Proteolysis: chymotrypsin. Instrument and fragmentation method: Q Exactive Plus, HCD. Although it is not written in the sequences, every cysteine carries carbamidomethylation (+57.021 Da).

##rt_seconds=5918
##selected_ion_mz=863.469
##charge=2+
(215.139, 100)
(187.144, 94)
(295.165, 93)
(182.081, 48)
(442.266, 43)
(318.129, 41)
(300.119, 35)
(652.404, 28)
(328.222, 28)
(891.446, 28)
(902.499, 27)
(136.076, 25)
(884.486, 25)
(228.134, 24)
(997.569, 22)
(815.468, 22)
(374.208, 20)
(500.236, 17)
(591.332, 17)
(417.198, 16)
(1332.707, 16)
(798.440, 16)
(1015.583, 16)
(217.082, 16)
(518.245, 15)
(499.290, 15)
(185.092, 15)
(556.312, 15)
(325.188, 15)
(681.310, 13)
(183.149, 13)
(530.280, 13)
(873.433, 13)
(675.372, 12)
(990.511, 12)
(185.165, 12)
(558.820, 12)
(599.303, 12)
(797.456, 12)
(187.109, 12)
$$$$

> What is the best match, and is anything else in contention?
TILNPIYSITTDVLY, probability 99%

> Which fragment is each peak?
136.08  imm Y
182.08  y1
187.14  a2
215.14  b2
217.08  internal-TD
228.13  internal-LN
295.17  y2
300.12  internal-TTD-18
318.13  internal-TTD
325.19  internal-LNP
328.22  b3
374.21  internal-PIY
417.20  internal-TTDV
442.27  b4
652.40  b6
675.37  internal-PIYSIT
797.46  b7-18
798.44  b7-17
815.47  b7
884.49  b8-18
902.50  b8
997.57  b9-18
1015.58  b9
1332.71  b12